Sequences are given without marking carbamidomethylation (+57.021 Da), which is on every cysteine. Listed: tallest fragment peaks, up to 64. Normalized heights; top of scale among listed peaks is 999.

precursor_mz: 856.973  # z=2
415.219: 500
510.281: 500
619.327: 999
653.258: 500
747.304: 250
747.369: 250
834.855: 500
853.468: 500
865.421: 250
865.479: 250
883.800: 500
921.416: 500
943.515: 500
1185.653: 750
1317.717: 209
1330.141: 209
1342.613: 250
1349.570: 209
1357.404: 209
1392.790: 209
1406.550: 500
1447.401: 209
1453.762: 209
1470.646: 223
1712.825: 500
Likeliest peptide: AIETILETSAHLISSK
Confidence in the match: 90%
Lower-ranked matches: none
Mods: none; Elemental formula: C75H129N19O26; Explained intensity: 25%; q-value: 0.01; Stretches of unproven order: A1-T4, L6-E7, T8-I13, S14-K16
Peak annotations: {"943.52": "y(9)", "1185.65": "y(11)", "415.22": "b(4)", "1392.79": "b(13)", "853.47": "b(8)-H2O"}

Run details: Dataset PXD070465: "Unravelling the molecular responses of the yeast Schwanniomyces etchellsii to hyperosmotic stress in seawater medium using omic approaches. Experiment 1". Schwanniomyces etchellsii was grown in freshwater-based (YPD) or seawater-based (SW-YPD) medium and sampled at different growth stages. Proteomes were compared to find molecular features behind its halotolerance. Cells lysed, protein cleaned on 1D SDS-PAGE gel, trypsin digestion; nanoLC C18, 45 min gradient, TripleTOF 6600plus in SWATH mode, spectral library from gel slices. Conditions of this sample: organism: Schwanniomyces etchellsii; strain: CECT 11406; material: yeast cells. Digestion enzyme: trypsin. Run on TripleTOF 6600+.